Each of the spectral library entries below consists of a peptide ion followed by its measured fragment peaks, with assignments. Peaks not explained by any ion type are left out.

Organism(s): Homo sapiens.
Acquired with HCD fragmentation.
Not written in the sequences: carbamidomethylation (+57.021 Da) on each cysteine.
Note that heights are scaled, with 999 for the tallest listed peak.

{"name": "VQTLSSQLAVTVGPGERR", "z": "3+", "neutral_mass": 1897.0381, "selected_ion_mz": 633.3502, "peak_list": {"157.096": [49, "int. VG"], "166.113": [12, "y2²⁺"], "175.118": [57, "y1"], "187.143": [31, "int. TL-CO"], "200.138": [20, "a2"], "211.107": [106, "b2-NH3"], "215.138": [22, "int. TL"], "216.097": [66, "int. SQ"], "228.133": [211, "b2"], "230.113": [11, "int. QT"], "311.170": [45, "b3-H2O"], "329.181": [120, "b3"], "331.219": [45, "y2"], "424.254": [12, "b4-H2O"], "442.263": [12, "b4"], "512.290": [21, "y10-H2O²⁺"], "521.296": [44, "y10²⁺"], "577.833": [51, "y11²⁺"], "614.335": [25, "y5"], "641.863": [29, "y12²⁺"], "642.361": [39, "y12²⁺ M+1"], "654.332": [53, "y6-NH3"], "671.361": [24, "y6"], "685.378": [153, "y13²⁺"], "719.884": [19, "y14-H2O²⁺"], "720.385": [31, "y14-NH3²⁺"], "728.894": [443, "y14²⁺"], "753.400": [12, "y7-NH3"], "776.428": [11, "y15-H2O²⁺"], "785.436": [263, "y15²⁺"], "826.953": [62, "y16-H2O²⁺"], "835.958": [999, "y16²⁺"], "854.443": [38, "y8-NH3"], "890.982": [33, "y17-H2O²⁺"], "891.477": [130, "y17-NH3²⁺"], "899.987": [50, "y17²⁺"], "953.515": [34, "y9-NH3"], "1024.551": [24, "y10-NH3"], "1041.578": [22, "y10"]}}
How sure: 0.99